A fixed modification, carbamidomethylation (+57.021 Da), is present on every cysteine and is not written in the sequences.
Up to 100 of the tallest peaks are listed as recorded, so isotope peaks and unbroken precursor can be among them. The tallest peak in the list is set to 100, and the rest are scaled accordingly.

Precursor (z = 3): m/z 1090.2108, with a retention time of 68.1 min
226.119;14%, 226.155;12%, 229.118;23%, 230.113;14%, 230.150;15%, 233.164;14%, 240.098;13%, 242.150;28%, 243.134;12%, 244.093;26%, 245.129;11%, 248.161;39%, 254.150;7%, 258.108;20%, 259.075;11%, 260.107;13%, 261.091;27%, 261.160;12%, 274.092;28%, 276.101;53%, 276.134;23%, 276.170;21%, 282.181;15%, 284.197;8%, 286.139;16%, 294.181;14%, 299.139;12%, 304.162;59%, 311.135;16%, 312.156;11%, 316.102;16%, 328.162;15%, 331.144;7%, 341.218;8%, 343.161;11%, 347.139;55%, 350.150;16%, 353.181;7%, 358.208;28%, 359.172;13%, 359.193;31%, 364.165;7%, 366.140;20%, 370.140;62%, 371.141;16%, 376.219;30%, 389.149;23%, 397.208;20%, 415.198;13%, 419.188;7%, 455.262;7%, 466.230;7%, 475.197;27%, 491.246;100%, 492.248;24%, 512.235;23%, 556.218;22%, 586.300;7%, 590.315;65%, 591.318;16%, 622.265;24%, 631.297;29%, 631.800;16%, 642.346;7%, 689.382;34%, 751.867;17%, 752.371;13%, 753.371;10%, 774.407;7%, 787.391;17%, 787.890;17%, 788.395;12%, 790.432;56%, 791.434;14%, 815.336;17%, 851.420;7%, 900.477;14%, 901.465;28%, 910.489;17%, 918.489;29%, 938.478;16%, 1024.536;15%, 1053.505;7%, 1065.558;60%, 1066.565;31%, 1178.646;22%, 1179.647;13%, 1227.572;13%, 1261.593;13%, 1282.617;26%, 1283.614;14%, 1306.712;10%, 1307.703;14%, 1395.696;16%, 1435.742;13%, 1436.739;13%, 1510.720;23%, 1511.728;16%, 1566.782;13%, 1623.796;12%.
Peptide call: M(ox)QAQFKPLADDLQAQMEQLFQTVVDQTK as its M+1 isotope
Certainty: 90%
Calculated monoisotopic mass: 3266.5951 Da
Share of listed intensity explained: 69%
Bonds covered: 18 of 27
Precursor neutral mass: 3267.611 Da (M+1 peak)
Order taken from the database: M1-Q2, K6-D11, L12-Q13, E17-Q18, T27-K28
Annotated peaks:
226.16 internal-KP
229.12 internal-DL
230.11 internal-QT
230.15 y2-H2O+
233.16 internal-LF-CO
240.10 internal-EQ-H2O
242.15 internal-LQ
244.09 internal-DQ
248.16 y2+
258.11 internal-EQ
259.08 b2-NH3+
260.11 internal-QM
261.09 internal-ME
261.16 internal-LF
276.10 b2+
276.13 internal-QF
276.17 internal-FK
282.18 internal-PLA
328.16 internal-QAQ
331.14 internal-AQM
343.16 internal-VDQ
347.14 b3+
358.21 y3-H2O+
359.19 y3-NH3+
371.14 internal-QME-H2O
376.22 y3+
389.15 internal-QME
397.21 internal-PLAD
475.20 b4+
491.25 y4+
492.25 y4+ isotope
512.24 internal-PLADD
590.32 y5+
591.32 y5+ isotope
622.27 b5+
631.30 b11++
631.80 b11++ isotope
689.38 y6+
751.87 b13++
752.37 b13++ isotope
787.39 b14++
787.89 b14++ isotope
788.40 b14++ 2nd isotope
790.43 y7+
791.43 y7+ isotope
851.42 b15++
900.48 y8-H2O+
901.47 y8-NH3+
918.49 y8+
1065.56 y9+
1066.57 y9+ isotope
1178.65 y10+
1179.65 y10+ isotope
1261.59 b11+
1435.74 y12+
1436.74 y12+ isotope
1510.72 b26++
1566.78 y13+

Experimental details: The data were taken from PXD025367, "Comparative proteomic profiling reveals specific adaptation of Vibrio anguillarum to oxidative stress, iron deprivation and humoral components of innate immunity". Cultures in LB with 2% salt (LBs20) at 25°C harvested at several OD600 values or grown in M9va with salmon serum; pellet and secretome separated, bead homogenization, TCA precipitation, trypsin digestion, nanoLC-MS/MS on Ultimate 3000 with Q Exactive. Conditions of this sample: organism: Vibrio anguillarum. Protein cleavage by trypsin. The mass spectrometer used was Q Exactive, with HCD as the fragmentation method.